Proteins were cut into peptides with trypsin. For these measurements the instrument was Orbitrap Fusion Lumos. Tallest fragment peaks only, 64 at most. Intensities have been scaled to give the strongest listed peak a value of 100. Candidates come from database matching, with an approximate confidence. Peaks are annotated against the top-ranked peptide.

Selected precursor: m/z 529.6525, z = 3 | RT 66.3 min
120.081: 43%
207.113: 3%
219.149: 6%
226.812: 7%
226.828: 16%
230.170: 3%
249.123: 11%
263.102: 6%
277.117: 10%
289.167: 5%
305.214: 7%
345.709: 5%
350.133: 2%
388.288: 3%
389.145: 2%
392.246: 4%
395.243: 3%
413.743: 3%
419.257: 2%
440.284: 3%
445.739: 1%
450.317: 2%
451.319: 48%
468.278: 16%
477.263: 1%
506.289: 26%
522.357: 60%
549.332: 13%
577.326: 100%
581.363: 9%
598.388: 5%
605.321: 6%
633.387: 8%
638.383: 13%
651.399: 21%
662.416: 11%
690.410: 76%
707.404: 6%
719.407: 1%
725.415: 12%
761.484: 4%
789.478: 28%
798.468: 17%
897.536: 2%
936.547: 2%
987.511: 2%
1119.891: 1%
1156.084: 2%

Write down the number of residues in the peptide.
9 residues.

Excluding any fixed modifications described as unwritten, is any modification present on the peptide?
Yes, the peptide is modified: a TMTpro tag on the N-terminus and a TMTpro tag on K9.

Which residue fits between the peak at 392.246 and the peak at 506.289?
The step is 114.043; asparagine (N) has residue mass 114.043 and matches it.

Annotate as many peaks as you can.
[(577.326, "b3+"), (690.410, "b4+"), (522.357, "y2+"), (451.319, "y1+"), (120.081, "Imm-F"), (789.478, "b5+"), (506.289, "b2+"), (651.399, "y3+"), (798.468, "y4+"), (549.332, "a3+"), (662.416, "a4+"), (249.123, "internal FE-CO"), (277.117, "internal FE"), (633.387, "y3-H2O+"), (305.214, "tag ion"), (392.246, "b1+"), (761.484, "a5+"), (897.536, "y5+"), (936.547, "b6+")]

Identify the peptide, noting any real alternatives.
[+304.2071]-SNALVFEAK[+304.2071]
Posterior probability: 0.99

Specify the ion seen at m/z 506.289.
The annotation at m/z 506.289 is b2+, which stands for the first 2 residues (SN), charge 1+.

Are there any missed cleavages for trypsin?
No missed sites.

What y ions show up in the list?
y1, y2, y3, y4 and y5.